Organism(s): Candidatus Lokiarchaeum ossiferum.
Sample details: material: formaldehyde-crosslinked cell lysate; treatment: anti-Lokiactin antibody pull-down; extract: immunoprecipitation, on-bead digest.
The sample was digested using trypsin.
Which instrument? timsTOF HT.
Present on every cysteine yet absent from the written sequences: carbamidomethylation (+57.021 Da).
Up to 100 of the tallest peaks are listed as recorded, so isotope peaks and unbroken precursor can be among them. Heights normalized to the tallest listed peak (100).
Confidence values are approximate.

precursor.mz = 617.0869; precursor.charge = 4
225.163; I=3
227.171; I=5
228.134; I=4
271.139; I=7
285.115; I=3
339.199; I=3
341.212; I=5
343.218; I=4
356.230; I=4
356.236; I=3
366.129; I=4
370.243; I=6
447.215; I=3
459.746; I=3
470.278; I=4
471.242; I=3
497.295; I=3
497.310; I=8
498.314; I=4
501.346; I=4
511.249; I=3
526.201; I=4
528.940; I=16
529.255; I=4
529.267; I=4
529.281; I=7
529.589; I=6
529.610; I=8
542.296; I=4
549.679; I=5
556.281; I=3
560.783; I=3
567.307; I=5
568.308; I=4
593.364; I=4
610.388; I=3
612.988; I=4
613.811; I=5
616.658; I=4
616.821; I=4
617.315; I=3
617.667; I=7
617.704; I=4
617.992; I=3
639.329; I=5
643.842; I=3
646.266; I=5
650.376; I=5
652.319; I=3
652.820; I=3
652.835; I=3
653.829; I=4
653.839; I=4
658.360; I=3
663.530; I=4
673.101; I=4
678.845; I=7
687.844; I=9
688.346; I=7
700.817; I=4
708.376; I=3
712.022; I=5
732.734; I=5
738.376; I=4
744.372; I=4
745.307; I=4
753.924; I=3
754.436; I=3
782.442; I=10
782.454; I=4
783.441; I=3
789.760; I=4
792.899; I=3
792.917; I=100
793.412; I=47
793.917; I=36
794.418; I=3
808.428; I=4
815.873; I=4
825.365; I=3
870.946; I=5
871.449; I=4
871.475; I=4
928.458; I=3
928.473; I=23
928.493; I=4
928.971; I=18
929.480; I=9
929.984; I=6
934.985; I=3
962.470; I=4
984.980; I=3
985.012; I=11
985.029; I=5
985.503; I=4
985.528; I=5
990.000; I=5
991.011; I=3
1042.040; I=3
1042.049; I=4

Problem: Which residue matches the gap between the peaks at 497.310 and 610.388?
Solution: The peaks are 113.078 apart, matching leucine or isoleucine (L/I) with residue mass 113.084.

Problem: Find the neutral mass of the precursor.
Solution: 2464.318 Da, from (m/z − 1.00728) × 4.

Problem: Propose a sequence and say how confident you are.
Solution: VGNILIDGVPIAKDEEGDEVVRK
Confidence in the match: 99%
Also possible: n/a

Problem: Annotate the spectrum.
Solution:
228.134  int(NI)
271.139  b3
497.310  b5
498.314  b5 iso1
501.346  y4
528.940  y14³⁺
593.364  b6-NH3
610.388  b6
652.319  y11²⁺
652.820  y11²⁺ iso1
678.845  y12-H2O²⁺
687.844  y12²⁺
688.346  y12²⁺ iso1
708.376  b7-NH3
744.372  y13²⁺
782.442  b8
783.441  b8 iso1
792.917  y14²⁺
793.412  y14²⁺ iso1
793.917  y14²⁺ iso2
794.418  y14²⁺ iso3
870.946  y16²⁺
871.449  y16²⁺ iso1
928.473  y17²⁺
928.971  y17²⁺ iso1
929.480  y17²⁺ iso2
929.984  y17²⁺ iso3
985.012  y18²⁺

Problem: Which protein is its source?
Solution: Serine--tRNA ligase (NEF87_002830, A0ABY6HSQ2), residues 105 to 127.

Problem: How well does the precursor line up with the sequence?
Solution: Theoretical m/z = 617.0866, thus error = +0.5 ppm.